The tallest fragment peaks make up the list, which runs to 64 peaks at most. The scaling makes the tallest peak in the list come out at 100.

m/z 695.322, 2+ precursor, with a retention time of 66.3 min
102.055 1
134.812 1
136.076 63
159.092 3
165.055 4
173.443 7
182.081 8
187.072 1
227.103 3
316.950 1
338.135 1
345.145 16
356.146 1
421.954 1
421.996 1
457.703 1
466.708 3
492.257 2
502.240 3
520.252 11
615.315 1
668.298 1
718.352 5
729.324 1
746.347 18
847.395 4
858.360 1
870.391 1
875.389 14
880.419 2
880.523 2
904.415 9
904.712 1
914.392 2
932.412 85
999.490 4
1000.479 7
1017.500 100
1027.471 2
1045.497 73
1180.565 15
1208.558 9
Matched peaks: 182.081 = y1 +Y, 345.145 = y2 +Y, 870.391 = y7, 520.252 = b4, 746.347 = b6 +PE, 875.389 = b7 +E, 932.412 = b8 +G, 466.708 = b8(2+), 1045.497 = b9 +L, 1208.558 = b10 +Y, 502.240 = b4-H2O, 729.324 = b6-NH3, 858.360 = b7-NH3, 457.703 = b8-H2O(2+), 492.257 = a4, 718.352 = a6, 847.395 = a7, 904.415 = a8, 1017.500 = a9, 1180.565 = a10, 187.072 = int EG, 227.103 = int PE, 338.135 = int PEE-H2O, 356.146 = int PEE, 102.055 = E immonium, 136.076 = Y immonium
What it could be:
* REFSPEEGLYY (confidence 99%)
Modified residues: none
Elemental formula: C64H88N14O21
Bonds covered: 6 of 10
From protein: Erythroid differentiation-related factor 1 (EDRF1, Q3B7T1)
Residues: 926-936
Observed mass: 1388.629 Da
Residues whose order the peaks leave open: R1-S4, P5-E6

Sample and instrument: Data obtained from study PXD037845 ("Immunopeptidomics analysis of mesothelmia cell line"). The sample was prepared from Homo sapiens. The experiment did not involve protease digestion of the sample. For these measurements the instrument was Orbitrap Fusion.